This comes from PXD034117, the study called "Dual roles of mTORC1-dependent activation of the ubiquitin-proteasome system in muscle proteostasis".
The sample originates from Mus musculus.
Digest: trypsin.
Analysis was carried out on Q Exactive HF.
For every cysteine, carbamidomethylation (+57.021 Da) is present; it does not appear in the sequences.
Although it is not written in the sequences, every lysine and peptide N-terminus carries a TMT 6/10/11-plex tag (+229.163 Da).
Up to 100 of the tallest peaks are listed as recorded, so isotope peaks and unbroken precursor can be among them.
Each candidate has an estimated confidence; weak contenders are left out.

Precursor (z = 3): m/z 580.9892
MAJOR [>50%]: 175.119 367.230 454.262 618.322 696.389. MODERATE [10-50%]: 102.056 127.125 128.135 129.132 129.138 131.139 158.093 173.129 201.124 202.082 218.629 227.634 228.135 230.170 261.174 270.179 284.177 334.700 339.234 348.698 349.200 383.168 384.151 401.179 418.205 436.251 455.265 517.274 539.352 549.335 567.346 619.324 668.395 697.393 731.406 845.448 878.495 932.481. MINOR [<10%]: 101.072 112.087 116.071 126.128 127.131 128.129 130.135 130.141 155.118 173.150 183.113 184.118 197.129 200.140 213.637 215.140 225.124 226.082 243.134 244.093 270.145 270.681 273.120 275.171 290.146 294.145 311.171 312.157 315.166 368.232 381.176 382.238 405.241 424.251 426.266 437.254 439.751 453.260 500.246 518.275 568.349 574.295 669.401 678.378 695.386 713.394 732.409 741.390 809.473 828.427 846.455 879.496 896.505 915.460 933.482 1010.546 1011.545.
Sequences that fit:
#1 HSLELSNLTVQDR 99%
Modifications: only the fixed ones
Calculated mass: 1739.9369 Da
Precursor mass error: +5.1 ppm
Backbone bonds with an ion: 12 of 12
Species: Mus musculus
Measured neutral mass: 1739.946 Da
Identified fragments: 101.072 is immonium Q | 102.056 is immonium E | 112.087 is immonium R-NH3 | 126.128 is reporter ion | 127.125 is reporter ion | 127.131 is reporter ion | 128.129 is reporter ion | 128.135 is reporter ion | 129.132 is reporter ion | 129.138 is reporter ion | 130.135 is reporter ion | 130.141 is reporter ion | 131.139 is reporter ion | 158.093 is y1-NH3 | 173.129 is SL-CO internal | 175.119 is y1 | 183.113 is SL-H2O internal | 197.129 is LT-H2O internal | 200.140 is NL-CO internal | 201.124 is SL internal | 202.082 is SN internal | 215.140 is LT internal | 218.629 is b2-H2O(2+) | 225.124 is LE-H2O internal | 227.634 is b2(2+) | 228.135 is NL internal | 230.170 is tag ion | 243.134 is LE internal | 244.093 is QD internal | 273.120 is y2-NH3 | 275.171 is b3-H2O(2+) | 284.177 is b3(2+) | 290.146 is y2 | 315.166 is LSN internal | 339.234 is a1 | 348.698 is b4(2+) | 349.200 is b4(2+) iso1 | 367.230 is b1 | 368.232 is b1 iso1 | 401.179 is y3-NH3 | 405.241 is b5(2+) | 418.205 is y3 | 426.266 is a2 | 436.251 is b2-H2O | 437.254 is b2-H2O iso1 | 439.751 is b6-H2O(2+) | 454.262 is b2 | 455.265 is b2 iso1 | 500.246 is y4-NH3 | 517.274 is y4 | 518.275 is y4 iso1 | 539.352 is a3 | 549.335 is b3-H2O | 567.346 is b3 | 568.349 is b3 iso1 | 618.322 is y5 | 619.324 is y5 iso1 | 668.395 is a4 | 669.401 is a4 iso1 | 678.378 is b4-H2O | 696.389 is b4 | 697.393 is b4 iso1 | 713.394 is y6-H2O | 731.406 is y6 | 732.409 is y6 iso1 | 809.473 is b5 | 828.427 is y7-NH3 | 845.448 is y7 | 846.455 is y7 iso1 | 878.495 is b6-H2O | 879.496 is b6-H2O iso1 | 896.505 is b6 | 915.460 is y8-NH3 | 932.481 is y8 | 933.482 is y8 iso1 | 1010.546 is b7 | 1011.545 is b7 iso1